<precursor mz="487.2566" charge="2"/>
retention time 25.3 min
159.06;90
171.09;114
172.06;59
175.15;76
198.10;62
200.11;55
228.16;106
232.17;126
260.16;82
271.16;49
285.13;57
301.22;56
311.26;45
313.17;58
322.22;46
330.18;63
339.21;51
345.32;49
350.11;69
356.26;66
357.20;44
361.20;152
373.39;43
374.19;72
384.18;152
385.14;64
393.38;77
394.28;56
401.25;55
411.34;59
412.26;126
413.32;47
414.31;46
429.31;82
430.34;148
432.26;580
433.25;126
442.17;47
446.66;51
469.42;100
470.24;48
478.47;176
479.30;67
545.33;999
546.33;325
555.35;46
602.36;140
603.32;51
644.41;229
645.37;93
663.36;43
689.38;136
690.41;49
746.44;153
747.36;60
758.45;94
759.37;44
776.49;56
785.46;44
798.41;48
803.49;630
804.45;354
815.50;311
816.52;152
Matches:
- GTGNVLAEGR | near certain
Modifications: none | Bonds covered: 8 of 9 | Residues whose order the peaks leave open: G1-T2
Peak assignments:
  175.15 y1
  232.17 y2
  361.20 y3
  432.26 y4
  545.33 y5
  644.41 y6
  758.45 y7
  815.50 y8
  159.06 b2
  330.18 b4
  429.31 b5
  798.41 y8-17
  198.10 b3-18
  313.17 b4-17
  412.26 b5-17
  401.25 a5
  478.47 precursor-18(2+)
  413.32 b5-17+i
  433.25 y4+i
  546.33 y5+i
  645.37 y6+i
  759.37 y7+i
  816.52 y8+i

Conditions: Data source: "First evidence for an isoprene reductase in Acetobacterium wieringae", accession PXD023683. Conditions of this sample: organism: enrichment culture (Acetobacterium wieringae and Comamonas sp.); material: cells; medium: H2/bicarbonate minimal medium; treatment: no isoprene; time: 10 days. Digestion enzyme: trypsin. The mass spectrometer used was Orbitrap Fusion Lumos, with HCD as the fragmentation method. Fragment m/z values are accurate only to about 0.5.